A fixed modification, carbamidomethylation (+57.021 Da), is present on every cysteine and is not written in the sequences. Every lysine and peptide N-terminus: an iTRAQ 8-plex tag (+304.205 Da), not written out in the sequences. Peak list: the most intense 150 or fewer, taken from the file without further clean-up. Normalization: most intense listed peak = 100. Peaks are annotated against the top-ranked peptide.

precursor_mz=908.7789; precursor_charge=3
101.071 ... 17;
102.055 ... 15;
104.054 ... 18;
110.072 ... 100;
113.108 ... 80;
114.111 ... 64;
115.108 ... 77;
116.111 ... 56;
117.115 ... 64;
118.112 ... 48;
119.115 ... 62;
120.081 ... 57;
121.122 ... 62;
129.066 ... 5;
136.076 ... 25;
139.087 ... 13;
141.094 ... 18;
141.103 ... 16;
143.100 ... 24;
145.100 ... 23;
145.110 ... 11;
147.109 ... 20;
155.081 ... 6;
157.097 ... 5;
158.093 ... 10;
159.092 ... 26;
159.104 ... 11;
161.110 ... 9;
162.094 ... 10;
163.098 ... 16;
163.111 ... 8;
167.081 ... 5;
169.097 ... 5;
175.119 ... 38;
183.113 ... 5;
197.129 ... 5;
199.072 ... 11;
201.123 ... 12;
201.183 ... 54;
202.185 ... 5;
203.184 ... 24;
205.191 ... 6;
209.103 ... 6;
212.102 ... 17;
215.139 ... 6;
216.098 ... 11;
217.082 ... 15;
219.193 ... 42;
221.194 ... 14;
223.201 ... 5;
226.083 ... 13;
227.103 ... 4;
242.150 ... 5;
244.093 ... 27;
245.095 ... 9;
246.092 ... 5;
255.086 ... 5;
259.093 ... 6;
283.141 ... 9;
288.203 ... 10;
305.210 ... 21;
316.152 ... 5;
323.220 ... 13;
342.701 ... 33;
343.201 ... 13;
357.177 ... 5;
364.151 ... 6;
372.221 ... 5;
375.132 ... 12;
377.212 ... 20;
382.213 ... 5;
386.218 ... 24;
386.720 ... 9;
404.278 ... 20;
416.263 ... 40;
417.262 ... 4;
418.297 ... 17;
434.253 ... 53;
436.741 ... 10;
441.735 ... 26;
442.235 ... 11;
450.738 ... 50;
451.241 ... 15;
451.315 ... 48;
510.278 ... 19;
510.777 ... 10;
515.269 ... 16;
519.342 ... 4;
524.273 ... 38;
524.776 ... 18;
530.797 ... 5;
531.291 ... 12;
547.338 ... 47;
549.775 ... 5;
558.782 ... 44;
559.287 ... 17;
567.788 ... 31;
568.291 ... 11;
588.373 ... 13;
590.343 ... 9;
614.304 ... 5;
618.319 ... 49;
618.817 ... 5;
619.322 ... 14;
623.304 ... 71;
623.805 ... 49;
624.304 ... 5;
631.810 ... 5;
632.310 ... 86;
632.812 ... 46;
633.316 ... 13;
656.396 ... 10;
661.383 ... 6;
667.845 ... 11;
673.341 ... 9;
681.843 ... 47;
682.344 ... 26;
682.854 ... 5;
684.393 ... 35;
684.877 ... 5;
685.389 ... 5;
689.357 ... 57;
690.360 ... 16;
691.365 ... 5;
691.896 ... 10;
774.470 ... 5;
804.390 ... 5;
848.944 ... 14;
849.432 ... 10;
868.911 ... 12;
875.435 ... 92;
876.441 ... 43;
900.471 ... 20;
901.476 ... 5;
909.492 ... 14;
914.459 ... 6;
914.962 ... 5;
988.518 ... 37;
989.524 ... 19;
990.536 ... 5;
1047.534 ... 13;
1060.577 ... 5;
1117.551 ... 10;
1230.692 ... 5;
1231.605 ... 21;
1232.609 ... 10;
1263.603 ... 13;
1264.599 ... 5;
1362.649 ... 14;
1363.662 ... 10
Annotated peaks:
- 101.071: imm Q
- 102.055: imm E
- 104.054: imm M
- 110.072: imm H
- 113.108: reporter ion
- 114.111: reporter ion
- 115.108: reporter ion
- 116.111: reporter ion
- 117.115: reporter ion
- 118.112: reporter ion
- 119.115: reporter ion
- 121.122: reporter ion
- 158.093: y1-17
- 159.092: imm W
- 175.119: y1
- 199.072: int SE-18
- 216.098: int NE-28
- 217.082: int SE
- 226.083: int NE-18
- 242.150: int QI
- 244.093: int NE
- 245.095: int NE 13C
- 246.092: int MN
- 288.203: y2
- 305.210: tag ion
- 316.152: int SEV
- 342.701: b3(2+)
- 343.201: b3(2+) 13C
- 357.177: int NEI
- 364.151: int SEF
- 375.132: int MNE
- 377.212: b4-18(2+)
- 386.218: b4(2+)
- 386.720: b4(2+) 13C
- 416.263: y3
- 434.253: b1
- 441.735: b5-18(2+)
- 442.235: b5-18(2+) 13C
- 450.738: b5(2+)
- 451.241: b5(2+) 13C
- 515.269: b6-18(2+)
- 519.342: a2
- 524.273: b6(2+)
- 524.776: b6(2+) 13C
- 531.291: y4
- 547.338: b2
- 558.782: b7-18(2+)
- 559.287: b7-18(2+) 13C
- 567.788: b7(2+)
- 568.291: b7(2+) 13C
- 618.319: y5
- 619.322: y5 13C
- 623.304: b8-18(2+)
- 623.805: b8-18(2+) 13C
- 624.304: b8-18(2+) 13C2
- 632.310: b8(2+)
- 632.812: b8(2+) 13C
- 633.316: b8(2+) 13C2
- 656.396: a3
- 681.843: b9(2+)
- 682.344: b9(2+) 13C
- 684.393: b3
- 689.357: y6
- 690.360: y6 13C
- 691.365: y6 13C2
- 804.390: b11(2+)
- 868.911: b12(2+)
- 875.435: y7
- 876.441: y7 13C
- 900.471: b5
- 901.476: b5 13C
- 988.518: y8
- 989.524: y8 13C
- 1047.534: b6
- 1117.551: y9
- 1231.605: y10
- 1232.609: y10 13C
- 1263.603: b8
- 1264.599: b8 13C
- 1362.649: y11
- 1363.662: y11 13C
Putative peptide: ELHSEFSEVMNEIWASDQIR
Est. probability: 0.99
Molecular formula: C112[13C]7H182N31[15N]O39S
Precursor error: -0.7 ppm
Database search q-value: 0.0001
From protein: Trifunctional enzyme subunit alpha, mitochondrial (HADHA, P40939)
Protein positions: 67-86
Protein's organism: Homo sapiens
Measured neutral mass: 2723.315 Da
Order taken from the database: none

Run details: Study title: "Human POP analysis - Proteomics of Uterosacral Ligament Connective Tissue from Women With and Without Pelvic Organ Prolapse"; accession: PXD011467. The sample is from Homo sapiens. Experimental condition: material: uterosacral ligament connective tissue. Digested with trypsin. MS instrument: Q Exactive.